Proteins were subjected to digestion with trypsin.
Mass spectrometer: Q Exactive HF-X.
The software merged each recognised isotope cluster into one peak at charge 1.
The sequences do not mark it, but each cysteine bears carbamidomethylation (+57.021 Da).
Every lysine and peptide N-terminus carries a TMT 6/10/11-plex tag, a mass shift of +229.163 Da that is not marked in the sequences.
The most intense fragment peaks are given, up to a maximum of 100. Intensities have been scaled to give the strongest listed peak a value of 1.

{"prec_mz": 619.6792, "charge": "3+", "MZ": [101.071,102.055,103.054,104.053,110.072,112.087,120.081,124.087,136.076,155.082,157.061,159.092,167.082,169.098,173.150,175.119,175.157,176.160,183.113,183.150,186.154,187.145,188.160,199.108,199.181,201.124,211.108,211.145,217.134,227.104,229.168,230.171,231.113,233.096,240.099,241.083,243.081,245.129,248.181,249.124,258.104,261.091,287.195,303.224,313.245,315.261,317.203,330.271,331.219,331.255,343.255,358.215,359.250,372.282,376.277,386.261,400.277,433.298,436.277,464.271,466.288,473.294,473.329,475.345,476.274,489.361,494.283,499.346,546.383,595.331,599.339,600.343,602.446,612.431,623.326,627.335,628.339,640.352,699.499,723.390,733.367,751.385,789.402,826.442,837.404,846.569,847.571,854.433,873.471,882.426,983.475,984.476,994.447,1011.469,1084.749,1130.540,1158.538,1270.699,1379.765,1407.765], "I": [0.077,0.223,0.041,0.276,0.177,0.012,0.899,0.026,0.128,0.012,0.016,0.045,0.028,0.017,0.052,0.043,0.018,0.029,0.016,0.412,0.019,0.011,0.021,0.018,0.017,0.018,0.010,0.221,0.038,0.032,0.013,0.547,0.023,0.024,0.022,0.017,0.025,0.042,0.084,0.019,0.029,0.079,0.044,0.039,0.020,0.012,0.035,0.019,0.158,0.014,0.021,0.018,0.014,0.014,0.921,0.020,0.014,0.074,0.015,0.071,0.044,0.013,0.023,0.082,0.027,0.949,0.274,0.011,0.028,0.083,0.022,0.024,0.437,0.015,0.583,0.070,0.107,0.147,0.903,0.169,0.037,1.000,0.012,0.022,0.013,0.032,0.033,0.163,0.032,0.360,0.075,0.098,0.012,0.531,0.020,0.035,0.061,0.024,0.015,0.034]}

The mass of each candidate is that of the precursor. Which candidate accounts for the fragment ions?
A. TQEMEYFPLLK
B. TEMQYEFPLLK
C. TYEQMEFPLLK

C: TYEQMEFPLLK. Count of matched b and y ions: 8 for A, 9 for B and 12 for C.

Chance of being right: 0.99
Explained peaks:
b4	751.385
y2	489.361
y1	376.277
y4	699.499
immonium F	120.081
b3	623.326
whole tag	230.171
b6	1011.469
y3	602.446
internal PL-CO	183.150
b5	882.426
immonium M	104.053
b2	494.283
immonium E	102.055
internal PL	211.145
a4	723.390
a5	854.433
b1	331.219
immonium Y	136.076
a3	595.331
internal ME	261.091
immonium Q	101.071
a6	983.475
b7	1158.538
a2	466.288
internal FP	245.129
a1	303.224
internal FP-CO	217.134
b4-H2O	733.367
a7	1130.540
y5+i	847.571
y5	846.569
b2-H2O	476.274
internal ME-H2O	243.081
internal ME-CO	233.096
internal FPL	358.215
y1-NH3	359.250
b6-NH3	994.447